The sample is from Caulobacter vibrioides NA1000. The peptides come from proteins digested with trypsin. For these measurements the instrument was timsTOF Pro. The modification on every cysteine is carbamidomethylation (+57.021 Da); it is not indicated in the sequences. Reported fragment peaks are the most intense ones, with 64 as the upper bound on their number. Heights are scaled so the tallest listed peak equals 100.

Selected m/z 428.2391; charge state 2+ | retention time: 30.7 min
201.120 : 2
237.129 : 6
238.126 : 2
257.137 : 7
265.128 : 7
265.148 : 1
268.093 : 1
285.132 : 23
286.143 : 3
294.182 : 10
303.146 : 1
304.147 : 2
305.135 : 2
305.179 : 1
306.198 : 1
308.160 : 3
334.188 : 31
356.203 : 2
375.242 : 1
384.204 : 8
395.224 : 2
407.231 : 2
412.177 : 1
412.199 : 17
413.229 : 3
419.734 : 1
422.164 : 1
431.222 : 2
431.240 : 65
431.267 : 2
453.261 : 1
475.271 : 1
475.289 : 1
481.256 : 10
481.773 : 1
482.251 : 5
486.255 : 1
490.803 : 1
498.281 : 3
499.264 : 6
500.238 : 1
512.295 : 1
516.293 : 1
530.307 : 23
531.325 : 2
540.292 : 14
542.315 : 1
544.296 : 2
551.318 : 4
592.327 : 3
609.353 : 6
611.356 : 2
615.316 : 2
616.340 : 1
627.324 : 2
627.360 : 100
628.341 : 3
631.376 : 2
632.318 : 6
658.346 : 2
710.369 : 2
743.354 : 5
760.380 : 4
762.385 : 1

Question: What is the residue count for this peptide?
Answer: It contains 7 residues.

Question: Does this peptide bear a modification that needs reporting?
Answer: The answer is no.

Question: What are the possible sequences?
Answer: EVPVHFK
Confidence: good

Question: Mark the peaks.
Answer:
* 627.360 = y5
* 431.240 = y3
* 334.188 = internal PVH
* 530.307 = y4
* 285.132 = internal HF
* 481.256 = internal PVHF
* 294.182 = y2
* 384.204 = internal VHF
* 257.137 = internal HF-CO
* 308.160 = b3-H2O
* 413.229 = y3-H2O
* 201.120 = a2
* 544.296 = b5-H2O
* 407.231 = b4-H2O
* 419.734 = p-NH3++
* 512.295 = y4-H2O

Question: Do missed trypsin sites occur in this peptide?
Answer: Missed sites: 0.

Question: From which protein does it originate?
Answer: Large ribosomal subunit protein bL25 (rplY, B8GZU9), residues 105 to 111.

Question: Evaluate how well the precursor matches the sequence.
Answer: The computed m/z is 428.2398; the error is therefore -1.6 ppm.

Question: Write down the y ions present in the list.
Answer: y2, y3, y4 and y5.